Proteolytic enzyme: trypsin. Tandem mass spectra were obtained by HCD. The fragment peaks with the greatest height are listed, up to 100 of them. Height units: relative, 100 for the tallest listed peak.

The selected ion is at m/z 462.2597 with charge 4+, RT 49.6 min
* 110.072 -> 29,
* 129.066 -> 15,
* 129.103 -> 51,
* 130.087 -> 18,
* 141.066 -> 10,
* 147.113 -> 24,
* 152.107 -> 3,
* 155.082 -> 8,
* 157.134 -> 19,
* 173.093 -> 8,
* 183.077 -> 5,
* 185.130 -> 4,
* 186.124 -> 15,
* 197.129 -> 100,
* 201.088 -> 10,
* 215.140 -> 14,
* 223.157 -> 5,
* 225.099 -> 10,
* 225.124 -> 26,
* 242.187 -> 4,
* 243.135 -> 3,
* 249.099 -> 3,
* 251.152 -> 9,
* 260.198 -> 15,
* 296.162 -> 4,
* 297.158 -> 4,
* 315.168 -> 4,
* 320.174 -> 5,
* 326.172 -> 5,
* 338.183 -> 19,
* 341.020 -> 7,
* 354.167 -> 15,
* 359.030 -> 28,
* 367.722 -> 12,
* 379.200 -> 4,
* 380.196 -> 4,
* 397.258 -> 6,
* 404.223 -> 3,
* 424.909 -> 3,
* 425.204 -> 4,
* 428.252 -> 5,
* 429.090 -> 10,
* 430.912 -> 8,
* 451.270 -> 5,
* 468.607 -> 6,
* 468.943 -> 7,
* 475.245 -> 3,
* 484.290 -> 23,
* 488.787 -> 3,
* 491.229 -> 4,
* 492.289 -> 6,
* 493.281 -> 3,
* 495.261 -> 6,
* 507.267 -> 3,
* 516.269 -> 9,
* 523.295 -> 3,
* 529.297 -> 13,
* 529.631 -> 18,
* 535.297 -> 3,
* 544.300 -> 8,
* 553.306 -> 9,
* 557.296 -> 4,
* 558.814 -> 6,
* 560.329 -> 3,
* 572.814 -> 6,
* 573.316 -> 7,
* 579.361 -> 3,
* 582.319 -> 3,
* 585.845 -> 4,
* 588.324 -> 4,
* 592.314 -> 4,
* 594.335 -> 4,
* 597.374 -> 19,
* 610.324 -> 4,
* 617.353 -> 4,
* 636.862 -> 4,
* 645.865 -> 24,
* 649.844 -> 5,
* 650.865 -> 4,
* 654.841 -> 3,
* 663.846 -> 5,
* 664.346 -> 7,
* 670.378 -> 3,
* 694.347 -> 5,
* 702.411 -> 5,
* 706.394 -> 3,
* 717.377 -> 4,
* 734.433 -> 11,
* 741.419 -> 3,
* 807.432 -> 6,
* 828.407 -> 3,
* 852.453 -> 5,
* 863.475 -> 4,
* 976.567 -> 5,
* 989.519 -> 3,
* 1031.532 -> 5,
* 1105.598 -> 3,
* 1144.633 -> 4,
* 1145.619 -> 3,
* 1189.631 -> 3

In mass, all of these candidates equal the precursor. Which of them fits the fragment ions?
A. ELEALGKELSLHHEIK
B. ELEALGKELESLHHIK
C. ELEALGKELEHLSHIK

C, i.e. ELEALGKELEHLSHIK.

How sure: firm, 99%
Fragment annotation:
  110.072 immonium H
  129.103 y1-H2O
  130.087 y1-NH3
  147.113 y1
  215.140 a2
  225.124 b2-H2O
  242.187 y2-H2O
  243.135 b2
  260.198 y2
  297.158 int(GKE-H2O)
  315.168 int(GKE)
  320.174 int(HLS-H2O)
  338.183 int(HLS)
  354.167 b3-H2O
  367.722 y6++
  380.196 int(LEH)
  397.258 y3
  425.204 b4-H2O
  428.252 int(LGKE)
  430.912 y11+++
  451.270 int(LSHI)
  468.607 y12+++
  468.943 y12+++ M+1
  475.245 int(HLSH)
  484.290 y4
  488.787 y8++
  492.289 y13+++
  493.281 int(LEHL)
  535.297 y14+++
  544.300 y9-H2O++
  553.306 y9++
  579.361 y5-H2O
  597.374 y5
  617.353 y10++
  636.862 y11-H2O++
  645.865 y11++
  702.411 y12++
  734.433 y6
  741.419 b7
  852.453 b8-H2O
  863.475 y7
  976.567 y8
  1105.598 y9